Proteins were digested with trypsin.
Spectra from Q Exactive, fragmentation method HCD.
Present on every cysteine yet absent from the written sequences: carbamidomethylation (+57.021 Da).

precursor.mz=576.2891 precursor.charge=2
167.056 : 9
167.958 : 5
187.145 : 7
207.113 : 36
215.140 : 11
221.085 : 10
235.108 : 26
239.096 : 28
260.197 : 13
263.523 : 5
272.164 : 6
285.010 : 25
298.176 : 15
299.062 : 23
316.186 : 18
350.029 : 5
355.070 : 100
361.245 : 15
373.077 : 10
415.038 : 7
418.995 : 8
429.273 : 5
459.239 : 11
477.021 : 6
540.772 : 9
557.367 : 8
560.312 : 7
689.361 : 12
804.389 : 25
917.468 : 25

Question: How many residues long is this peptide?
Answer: Length: 9 residues.

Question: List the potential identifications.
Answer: AYLDEQREK (0.99)

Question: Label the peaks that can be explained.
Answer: 560.312 (y4), 689.361 (y5), 804.389 (y6), 917.468 (y7), 459.239 (y7++), 540.772 (y8++), 235.108 (b2), 207.113 (a2)

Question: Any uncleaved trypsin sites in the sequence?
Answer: 1 skipped, after R7.

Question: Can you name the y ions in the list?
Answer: y4, y5, y6, y7 and y8.

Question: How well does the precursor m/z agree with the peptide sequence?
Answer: The m/z calculates to 576.2882, so the error is +1.6 ppm.